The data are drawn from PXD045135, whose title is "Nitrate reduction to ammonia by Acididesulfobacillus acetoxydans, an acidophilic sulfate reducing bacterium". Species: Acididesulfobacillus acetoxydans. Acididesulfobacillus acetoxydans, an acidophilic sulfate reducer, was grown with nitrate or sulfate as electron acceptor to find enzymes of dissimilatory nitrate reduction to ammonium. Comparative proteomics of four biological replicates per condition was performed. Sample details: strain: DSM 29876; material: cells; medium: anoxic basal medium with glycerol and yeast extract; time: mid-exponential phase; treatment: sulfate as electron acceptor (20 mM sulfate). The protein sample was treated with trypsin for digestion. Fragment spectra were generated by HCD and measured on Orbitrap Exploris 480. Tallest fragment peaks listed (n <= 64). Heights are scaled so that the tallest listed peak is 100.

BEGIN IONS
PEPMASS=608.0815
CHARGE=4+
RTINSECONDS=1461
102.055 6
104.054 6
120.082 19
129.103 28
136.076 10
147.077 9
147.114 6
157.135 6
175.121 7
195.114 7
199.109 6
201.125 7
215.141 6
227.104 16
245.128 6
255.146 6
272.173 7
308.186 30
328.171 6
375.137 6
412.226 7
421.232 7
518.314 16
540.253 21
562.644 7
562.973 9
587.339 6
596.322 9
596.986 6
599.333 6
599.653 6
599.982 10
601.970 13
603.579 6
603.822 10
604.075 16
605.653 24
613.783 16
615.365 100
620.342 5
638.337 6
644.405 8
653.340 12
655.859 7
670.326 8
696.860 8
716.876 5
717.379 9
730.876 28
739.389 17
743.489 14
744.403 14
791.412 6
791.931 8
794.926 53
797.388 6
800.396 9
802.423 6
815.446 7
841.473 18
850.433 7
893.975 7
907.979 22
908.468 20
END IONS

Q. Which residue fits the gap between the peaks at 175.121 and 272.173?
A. The distance between the peaks is 97.052, which fits the residue mass of proline (P), 97.053.

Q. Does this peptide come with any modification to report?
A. No modifications to list.

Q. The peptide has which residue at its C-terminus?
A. R, that is, arginine.

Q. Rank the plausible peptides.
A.
  GNRPDLFNVRYQKPEPFVPR | 99%

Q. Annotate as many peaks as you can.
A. 175.121 (y1) | 272.173 (y2) | 518.314 (y4) | 615.365 (y5) | 308.186 (y5^2) | 744.403 (y6) | 841.473 (y7) | 421.232 (y7^2) | 815.446 (y13^2) | 791.412 (y19^3) | 328.171 (b3) | 540.253 (b5) | 653.340 (b6) | 800.396 (b7) | 730.876 (b12^2) | 794.926 (b13^2) | 562.644 (b14^3) | 907.979 (b15^2) | 605.653 (b15^3) | 255.146 (y2-NH3) | 412.226 (y7-H2O^2) | 603.579 (prec-H2O^4) | 603.822 (prec-NH3^4) | 199.109 (PE-CO internal) | 227.104 (PE internal) | 245.128 (PF internal) | 102.055 (imm(E)) | 120.082 (imm(F)) | 136.076 (imm(Y)) | 562.973 (b14^3 isotope) | 604.075 (prec-NH3^4 isotope)

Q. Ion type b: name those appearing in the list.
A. b3, b5, b6, b7, b12, b13, b14 and b15.

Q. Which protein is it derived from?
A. Hydantoin utilization protein A (DEACI_1481, A0A8S0W2N5), residues 92 to 111.